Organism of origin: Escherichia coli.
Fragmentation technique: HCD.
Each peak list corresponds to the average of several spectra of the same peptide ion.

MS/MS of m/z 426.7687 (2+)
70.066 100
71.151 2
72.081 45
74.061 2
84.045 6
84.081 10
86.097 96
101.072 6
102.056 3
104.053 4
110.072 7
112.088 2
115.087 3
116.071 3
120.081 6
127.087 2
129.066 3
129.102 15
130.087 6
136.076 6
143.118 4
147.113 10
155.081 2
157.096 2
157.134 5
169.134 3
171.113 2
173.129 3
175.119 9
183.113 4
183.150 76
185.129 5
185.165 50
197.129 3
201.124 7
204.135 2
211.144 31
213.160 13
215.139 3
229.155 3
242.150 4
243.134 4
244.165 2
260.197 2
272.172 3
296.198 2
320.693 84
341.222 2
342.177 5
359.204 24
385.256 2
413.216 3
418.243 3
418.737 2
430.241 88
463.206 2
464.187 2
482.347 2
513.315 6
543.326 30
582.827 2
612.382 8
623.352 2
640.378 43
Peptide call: LVPIAPSR, probability 99%
Modified residues: none | Chemical formula: C39H69N11O10 | Calculated mass: 851.5229 Da | Intensity explained: 81% | Backbone bonds with an ion: 5 of 7 | Order taken from the database: L1-V2, P6-S7
Peaks accounted for: {"70.066": "imm P", "72.081": "imm V", "86.097": "imm L/I", "112.088": "imm R-NH3", "157.134": "internal-IA-CO", "169.134": "internal-VP-CO", "175.119": "y1", "183.150": "internal-PI-CO", "185.129": "internal-IA", "185.165": "a2", "197.129": "internal-VP", "211.144": "internal-PI", "213.160": "b2", "320.693": "y6++", "342.177": "y3-NH3", "359.204": "y3", "413.216": "y4-NH3", "430.241": "y4", "543.326": "y5", "623.352": "y6-NH3", "640.378": "y6"}